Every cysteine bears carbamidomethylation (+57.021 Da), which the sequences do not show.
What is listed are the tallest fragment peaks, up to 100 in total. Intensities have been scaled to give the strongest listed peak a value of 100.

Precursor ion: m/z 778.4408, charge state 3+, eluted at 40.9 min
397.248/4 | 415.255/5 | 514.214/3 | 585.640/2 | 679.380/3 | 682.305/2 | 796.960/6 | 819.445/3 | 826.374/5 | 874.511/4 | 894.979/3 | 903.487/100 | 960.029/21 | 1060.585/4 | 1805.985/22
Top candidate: ITTVIPATDESVSKLVQQLYK
ID confidence: 60%
Could also be: none of these (prob. 40%)
Observed mass: 2332.301 Da
Identified fragments: b4-H2O (397.248), b4 (415.255), internal-PATDE (514.214), y5 (679.380), y14++ (819.445), y7-NH3 (874.511), y16-NH3++ (894.979), y16++ (903.487), y17++ (960.029), y16 (1805.985)

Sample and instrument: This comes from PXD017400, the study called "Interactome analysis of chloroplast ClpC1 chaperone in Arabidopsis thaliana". The specimen is from Arabidopsis thaliana. Recorded for this sample: material: rosette leaf, StrepTactin affinity eluate. Digest: trypsin. Instrument = Q Exactive.